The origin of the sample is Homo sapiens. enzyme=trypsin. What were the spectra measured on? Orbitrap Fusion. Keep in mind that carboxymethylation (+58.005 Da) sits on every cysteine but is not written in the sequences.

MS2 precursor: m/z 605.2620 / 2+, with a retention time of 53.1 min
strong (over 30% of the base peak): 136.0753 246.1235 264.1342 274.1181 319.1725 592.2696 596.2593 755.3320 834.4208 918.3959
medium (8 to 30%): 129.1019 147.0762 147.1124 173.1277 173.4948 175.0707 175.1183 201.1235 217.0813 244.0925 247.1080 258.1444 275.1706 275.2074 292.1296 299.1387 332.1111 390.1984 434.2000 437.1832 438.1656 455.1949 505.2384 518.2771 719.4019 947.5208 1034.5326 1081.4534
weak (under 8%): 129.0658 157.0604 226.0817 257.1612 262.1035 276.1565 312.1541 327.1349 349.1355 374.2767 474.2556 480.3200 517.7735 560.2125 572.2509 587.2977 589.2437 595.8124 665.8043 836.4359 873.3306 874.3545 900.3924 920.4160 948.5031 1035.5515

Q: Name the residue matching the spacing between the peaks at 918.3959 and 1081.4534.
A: The separation is 163.0575, consistent with tyrosine (Y) at residue mass 163.0633.

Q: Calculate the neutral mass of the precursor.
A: The neutral mass is 1208.509 Da, from (m/z − 1.00728) × 2.

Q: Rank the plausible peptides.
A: QYYYSADGSR (0.99)

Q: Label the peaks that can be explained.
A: [(136.0753, "imm(Y)"), (175.1183, "y1"), (244.0925, "int(ADG)"), (264.1342, "a2"), (274.1181, "b2-18"), (292.1296, "b2"), (299.1387, "int(YY-28)"), (319.1725, "y3"), (327.1349, "int(YY)"), (434.2000, "y4"), (437.1832, "b3-18"), (438.1656, "b3-17"), (455.1949, "b3"), (505.2384, "y5"), (592.2696, "y6"), (596.2593, "p-18^2"), (755.3320, "y7"), (900.3924, "y8-18"), (918.3959, "y8"), (1081.4534, "y9")]

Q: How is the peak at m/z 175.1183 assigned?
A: The annotation at m/z 175.1183 is y1, which stands for the last residue (R), charge 1+.